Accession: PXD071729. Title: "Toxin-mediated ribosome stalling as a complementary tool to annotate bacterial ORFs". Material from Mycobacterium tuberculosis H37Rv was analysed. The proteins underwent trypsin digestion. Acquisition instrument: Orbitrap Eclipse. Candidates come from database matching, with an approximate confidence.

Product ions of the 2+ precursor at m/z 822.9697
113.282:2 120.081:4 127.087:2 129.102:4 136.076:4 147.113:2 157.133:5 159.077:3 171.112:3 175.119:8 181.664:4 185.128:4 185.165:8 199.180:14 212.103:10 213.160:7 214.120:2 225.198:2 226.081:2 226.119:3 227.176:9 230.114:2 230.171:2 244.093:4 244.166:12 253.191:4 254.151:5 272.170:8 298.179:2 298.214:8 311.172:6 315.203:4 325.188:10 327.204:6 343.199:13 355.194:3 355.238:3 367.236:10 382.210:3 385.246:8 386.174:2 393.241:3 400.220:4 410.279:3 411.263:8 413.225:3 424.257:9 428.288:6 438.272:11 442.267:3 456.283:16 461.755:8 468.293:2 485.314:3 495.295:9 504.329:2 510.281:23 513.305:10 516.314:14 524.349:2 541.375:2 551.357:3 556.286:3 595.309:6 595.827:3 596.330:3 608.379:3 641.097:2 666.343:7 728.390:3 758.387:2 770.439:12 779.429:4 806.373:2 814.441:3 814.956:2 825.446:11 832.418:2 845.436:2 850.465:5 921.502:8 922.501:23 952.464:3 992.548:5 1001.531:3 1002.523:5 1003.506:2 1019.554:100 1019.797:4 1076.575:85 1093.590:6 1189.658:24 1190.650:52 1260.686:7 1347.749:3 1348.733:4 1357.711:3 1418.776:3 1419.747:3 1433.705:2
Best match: LIASALGPPPPDLVER (99%)
Formula: C75H125N19O22 | Theoretical neutral mass: 1643.9247 Da | Matched intensity: 58% | Bonds covered: 11 of 15 | Source protein: Putative monooxygenase Rv1533 (Rv1533, O06179) | Residues: 143-158 | Taxon: Mycobacterium tuberculosis
Ion assignments: 157.13 -> int. IA-CO, 159.08 -> int. AS, 171.11 -> int. LG, 175.12 -> y(1), 185.13 -> int. IA, 185.17 -> int. LV-CO, 199.18 -> a(2), 212.10 -> int. ASA-H2O, 213.16 -> int. LV, 227.18 -> b(2), 230.11 -> int. ASA, 298.21 -> b(3), 343.20 -> int. IASA, 367.24 -> b(4)-H2O, 385.25 -> b(4), 428.29 -> a(5), 438.27 -> b(5)-H2O, 456.28 -> b(5), 461.76 -> y(8)(2+), 510.28 -> y(9)(2+), 516.31 -> y(4), 551.36 -> b(6)-H2O, 608.38 -> b(7)-H2O, 728.39 -> y(6), 825.45 -> y(7), 922.50 -> y(8), 1002.52 -> y(9)-NH3, 1019.55 -> y(9), 1076.58 -> y(10), 1189.66 -> y(11), 1260.69 -> y(12), 1418.78 -> y(14)